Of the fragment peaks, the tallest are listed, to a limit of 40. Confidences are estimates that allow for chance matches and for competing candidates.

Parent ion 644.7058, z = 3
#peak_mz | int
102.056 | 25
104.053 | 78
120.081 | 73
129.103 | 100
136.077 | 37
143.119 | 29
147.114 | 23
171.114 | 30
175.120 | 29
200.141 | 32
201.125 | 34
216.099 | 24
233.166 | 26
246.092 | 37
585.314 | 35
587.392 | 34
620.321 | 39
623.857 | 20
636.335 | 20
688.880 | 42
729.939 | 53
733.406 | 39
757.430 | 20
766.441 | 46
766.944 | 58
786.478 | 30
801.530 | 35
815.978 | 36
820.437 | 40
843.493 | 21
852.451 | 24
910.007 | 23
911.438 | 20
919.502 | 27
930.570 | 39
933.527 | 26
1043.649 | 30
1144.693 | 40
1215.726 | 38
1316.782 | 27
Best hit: IGMVSQTATIETIAGALKK
Estimated confidence: 99%
Alternative assignments: nothing close
Modified residues: none
Formula: C84H150N22O27S
Matched intensity: 49%
Bond coverage: 12 of 18
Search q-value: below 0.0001
Observed mass: 1931.096 Da
Fragment ions: imm. E at 102.056, imm. M at 104.053, y1-H2O at 129.103, a2 at 143.119, y1 at 147.114, b2 at 171.114, y6 at 587.392, y15-H2O++ at 757.430, y15++ at 766.441, y15++ isotope at 766.944, y8 at 801.530, y16++ at 815.978, y18++ at 910.007, y9 at 930.570, y10 at 1043.649, y11 at 1144.693, y12 at 1215.726, y13 at 1316.782
Probably co-isolated: ELNLSIGGMSLR, charge 2, m/z 645.35; its peaks: y1 at 175.120, y6 at 620.321, y7 at 733.406, y8 at 820.437, y9 at 933.527

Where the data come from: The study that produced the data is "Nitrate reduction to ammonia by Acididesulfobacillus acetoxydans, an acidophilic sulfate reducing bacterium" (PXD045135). Sample source (organism): Acididesulfobacillus acetoxydans. Sample details: strain: DSM 29876; material: cells; medium: anoxic basal medium with glycerol and yeast extract; time: mid-exponential phase; treatment: nitrate as electron acceptor (20 mM nitrate). Proteins were proteolysed with trypsin. Acquisition details: instrument Orbitrap Exploris 480, fragmentation HCD.